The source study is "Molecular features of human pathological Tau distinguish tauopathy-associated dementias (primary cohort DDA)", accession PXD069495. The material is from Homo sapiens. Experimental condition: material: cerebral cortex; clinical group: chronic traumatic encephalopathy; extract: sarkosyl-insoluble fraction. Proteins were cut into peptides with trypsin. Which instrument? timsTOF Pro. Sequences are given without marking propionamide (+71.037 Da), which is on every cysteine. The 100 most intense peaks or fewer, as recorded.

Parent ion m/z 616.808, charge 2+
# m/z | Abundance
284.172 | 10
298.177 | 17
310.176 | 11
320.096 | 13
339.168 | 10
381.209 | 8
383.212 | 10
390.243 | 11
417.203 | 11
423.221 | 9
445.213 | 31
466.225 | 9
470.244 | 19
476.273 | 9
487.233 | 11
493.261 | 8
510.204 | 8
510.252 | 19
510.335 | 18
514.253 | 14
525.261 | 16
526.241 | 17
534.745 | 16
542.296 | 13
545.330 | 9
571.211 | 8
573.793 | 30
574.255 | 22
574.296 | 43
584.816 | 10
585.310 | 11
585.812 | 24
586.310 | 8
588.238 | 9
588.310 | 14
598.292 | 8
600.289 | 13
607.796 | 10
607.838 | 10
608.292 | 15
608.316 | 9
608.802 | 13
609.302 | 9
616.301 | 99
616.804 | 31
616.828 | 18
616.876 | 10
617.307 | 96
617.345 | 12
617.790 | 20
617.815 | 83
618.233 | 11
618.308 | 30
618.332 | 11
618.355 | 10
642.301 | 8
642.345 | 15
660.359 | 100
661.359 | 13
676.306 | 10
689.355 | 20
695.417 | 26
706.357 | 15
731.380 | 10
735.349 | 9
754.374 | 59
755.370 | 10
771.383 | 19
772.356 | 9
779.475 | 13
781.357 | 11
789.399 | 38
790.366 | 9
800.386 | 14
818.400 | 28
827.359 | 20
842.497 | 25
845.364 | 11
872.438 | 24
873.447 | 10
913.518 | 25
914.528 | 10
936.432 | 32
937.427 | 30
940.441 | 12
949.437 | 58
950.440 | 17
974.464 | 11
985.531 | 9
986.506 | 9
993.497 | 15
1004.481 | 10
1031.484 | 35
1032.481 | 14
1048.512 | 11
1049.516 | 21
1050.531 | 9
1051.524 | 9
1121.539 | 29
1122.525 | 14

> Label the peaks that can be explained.
284.17 → y2
510.34 → y4
695.42 → y6
842.50 → y7
913.52 → y8
320.10 → b3
949.44 → b9
588.24 → b6-CH4SO
772.36 → b8-CH4SO
534.75 → b10-H2O++
607.80 → precursor-H2O++
608.29 → precursor-NH3++
616.80 → precursor++
914.53 → y8 isotope
950.44 → b9 isotope

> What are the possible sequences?
DGM(ox)AFNALIHK, high